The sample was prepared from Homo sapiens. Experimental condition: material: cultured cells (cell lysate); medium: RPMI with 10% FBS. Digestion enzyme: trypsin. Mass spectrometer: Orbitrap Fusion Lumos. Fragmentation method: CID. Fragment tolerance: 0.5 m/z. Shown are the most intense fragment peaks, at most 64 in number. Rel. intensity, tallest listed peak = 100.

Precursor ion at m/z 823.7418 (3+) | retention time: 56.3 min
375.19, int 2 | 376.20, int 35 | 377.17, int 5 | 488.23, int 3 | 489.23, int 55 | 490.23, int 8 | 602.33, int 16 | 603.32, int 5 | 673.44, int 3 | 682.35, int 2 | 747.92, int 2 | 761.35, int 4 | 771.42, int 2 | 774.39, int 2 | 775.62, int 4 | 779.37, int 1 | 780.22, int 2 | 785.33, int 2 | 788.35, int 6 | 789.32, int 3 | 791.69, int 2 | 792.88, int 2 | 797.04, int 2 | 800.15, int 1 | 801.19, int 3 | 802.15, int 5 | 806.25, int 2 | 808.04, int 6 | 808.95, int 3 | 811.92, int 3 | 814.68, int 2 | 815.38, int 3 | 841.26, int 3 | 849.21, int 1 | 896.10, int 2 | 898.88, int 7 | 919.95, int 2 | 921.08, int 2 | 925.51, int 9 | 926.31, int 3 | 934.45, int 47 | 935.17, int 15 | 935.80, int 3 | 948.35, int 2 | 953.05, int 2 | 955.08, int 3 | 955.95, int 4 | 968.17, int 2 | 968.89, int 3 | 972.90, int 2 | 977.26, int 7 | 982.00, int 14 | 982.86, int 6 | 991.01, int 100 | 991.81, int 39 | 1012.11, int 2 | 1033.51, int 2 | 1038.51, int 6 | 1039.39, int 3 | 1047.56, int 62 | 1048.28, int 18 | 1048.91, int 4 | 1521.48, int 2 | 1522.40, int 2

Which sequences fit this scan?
{"GPEYLTQMWHFMC(cam)DALIK(tmt)": 0.99}

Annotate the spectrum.
376.20: y1; 377.17: y1 isotope; 489.23: y2; 490.23: y2 isotope; 602.33: y3; 603.32: y3 isotope; 673.44: y4; 682.35: y9++; 775.62: y10++; 788.35: y5; 898.88: b14++; 925.51: b15-H2O++; 934.45: b15++; 982.00: b16-H2O++; 991.01: b16++; 1038.51: b17-H2O++; 1047.56: b17++

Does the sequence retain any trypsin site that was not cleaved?
None were missed.

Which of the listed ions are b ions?
b14, b15, b16 and b17.

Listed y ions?
y1, y2, y3, y4, y5, y9 and y10.